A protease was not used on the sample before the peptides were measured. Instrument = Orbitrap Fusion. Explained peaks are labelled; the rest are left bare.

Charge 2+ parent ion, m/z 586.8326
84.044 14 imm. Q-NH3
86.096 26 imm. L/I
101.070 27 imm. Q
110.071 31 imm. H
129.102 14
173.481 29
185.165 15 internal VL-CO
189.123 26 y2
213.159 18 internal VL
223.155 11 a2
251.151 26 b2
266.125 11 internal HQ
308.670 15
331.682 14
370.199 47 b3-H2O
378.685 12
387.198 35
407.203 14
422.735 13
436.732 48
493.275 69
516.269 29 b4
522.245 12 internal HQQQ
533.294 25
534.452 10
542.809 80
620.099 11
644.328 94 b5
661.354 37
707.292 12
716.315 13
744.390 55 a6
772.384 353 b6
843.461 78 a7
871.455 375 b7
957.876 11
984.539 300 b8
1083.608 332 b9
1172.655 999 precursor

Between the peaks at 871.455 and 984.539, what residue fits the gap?
A gap of 113.084 fits leucine or isoleucine (L/I), residue mass 113.084.

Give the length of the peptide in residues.
It contains 10 residues.

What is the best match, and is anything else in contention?
  HLHQQQVLVA [secure]

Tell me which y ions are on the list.
y2.

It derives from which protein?
RNA-binding protein 27 (RBM27, Q9P2N5), residues 708 to 717.